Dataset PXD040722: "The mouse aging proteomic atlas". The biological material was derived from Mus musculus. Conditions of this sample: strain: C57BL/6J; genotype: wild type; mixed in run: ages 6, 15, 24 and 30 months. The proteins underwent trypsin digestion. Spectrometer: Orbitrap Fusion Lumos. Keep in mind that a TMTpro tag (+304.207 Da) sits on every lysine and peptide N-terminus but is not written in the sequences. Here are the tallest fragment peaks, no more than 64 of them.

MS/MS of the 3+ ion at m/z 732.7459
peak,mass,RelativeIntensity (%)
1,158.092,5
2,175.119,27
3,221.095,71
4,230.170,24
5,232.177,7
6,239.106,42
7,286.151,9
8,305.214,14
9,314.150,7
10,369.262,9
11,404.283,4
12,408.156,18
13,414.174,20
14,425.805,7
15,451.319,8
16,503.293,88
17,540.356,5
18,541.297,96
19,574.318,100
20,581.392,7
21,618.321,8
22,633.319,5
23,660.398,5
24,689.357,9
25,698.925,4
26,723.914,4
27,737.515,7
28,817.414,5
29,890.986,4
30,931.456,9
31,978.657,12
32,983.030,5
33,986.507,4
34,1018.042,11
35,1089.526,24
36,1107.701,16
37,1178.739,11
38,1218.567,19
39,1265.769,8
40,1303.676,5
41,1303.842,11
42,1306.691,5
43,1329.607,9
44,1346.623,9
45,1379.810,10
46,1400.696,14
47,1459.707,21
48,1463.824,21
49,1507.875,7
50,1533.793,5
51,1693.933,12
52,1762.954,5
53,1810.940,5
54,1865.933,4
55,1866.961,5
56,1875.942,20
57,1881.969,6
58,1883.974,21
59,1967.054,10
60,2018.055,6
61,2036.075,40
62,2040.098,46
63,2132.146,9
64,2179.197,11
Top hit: KLQEASNQADSLQR
Assignment confidence: secure
Could also be: none
Modified residues: only the fixed ones
Chemical formula: C80[13C]14H160N24[15N]4O31
Precursor error: +0.2 ppm
Share of listed intensity explained: 35%
Backbone bonds with an ion: 12 of 13
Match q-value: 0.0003
Source protein: Ciliary rootlet coiled-coil protein 2 (Crocc2, F6XLV1)
Position in protein: 1280-1293
Order not shown by the fragments: L12-Q13
Fragment matches:
* 503.293 = y4
* 175.119 = y1
* 1089.526 = y10
* 1459.707 = y13
* 1218.567 = y11
* 1107.701 = b4
* 305.214 = cleaved tag
* 1693.933 = b10
* 978.657 = b3
* 1178.739 = b5
* 1379.810 = b7
* 1346.623 = y12
* 369.262 = b1++
* 931.456 = y8
* 286.151 = y2-NH3
* 1329.607 = y12-NH3
* 689.357 = y6
* 618.321 = y5
* 1265.769 = b6
* 737.515 = b1
* 1507.875 = b8
* 425.805 = b2++
* 158.092 = y1-NH3
* 1762.954 = b11-H2O
* 817.414 = y7
* 890.986 = b11++